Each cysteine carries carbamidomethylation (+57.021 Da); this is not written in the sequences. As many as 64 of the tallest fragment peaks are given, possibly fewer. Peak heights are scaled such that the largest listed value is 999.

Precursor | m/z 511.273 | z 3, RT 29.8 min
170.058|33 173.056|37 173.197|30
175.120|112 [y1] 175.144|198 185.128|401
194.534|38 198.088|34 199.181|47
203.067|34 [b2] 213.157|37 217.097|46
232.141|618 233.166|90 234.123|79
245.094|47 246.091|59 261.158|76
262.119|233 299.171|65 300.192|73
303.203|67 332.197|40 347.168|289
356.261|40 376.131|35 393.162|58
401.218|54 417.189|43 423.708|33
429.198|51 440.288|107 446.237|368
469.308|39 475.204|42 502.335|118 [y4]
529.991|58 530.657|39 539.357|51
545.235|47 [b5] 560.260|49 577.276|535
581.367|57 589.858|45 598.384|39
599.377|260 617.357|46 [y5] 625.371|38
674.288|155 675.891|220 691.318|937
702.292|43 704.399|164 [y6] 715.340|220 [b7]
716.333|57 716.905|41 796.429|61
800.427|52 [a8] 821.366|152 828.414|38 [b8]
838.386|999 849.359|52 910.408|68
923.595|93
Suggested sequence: SDRDALGISDTLIR - 90%
Elemental formula: C63H110N20O24
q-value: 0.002
Residues the ladder does not order: S1-D2, R3-A5, L6-G7, T11-I13
Probably co-isolated: ALFNMVDGR, 2+, precursor 511.76. Ions: b2 = 185.128 | y2 = 232.141 | b3 = 332.197 | y3 = 347.168 | y4 = 446.237 | y5 = 577.276 | y6 = 691.318 | y7 = 838.386

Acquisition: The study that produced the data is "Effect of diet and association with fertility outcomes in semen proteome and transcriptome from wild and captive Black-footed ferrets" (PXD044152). The sample is from Mustela nigripes. Semen from wild and captive black-footed ferrets kept on different diets (wild prairie dog diet, control horsemeat diet, vitamin E supplemented diet, carcass diet) was profiled by proteomics and transcriptomics to explore links between diet, captivity and fertility. For proteomics, semen from animals of the same diet group was pooled because protein amounts were small. Experimental condition: material: semen (pooled by diet group); method: C18 nanoLC 60 min, Orbitrap Exploris 480, data-dependent acquisition. Proteins were proteolysed with trypsin.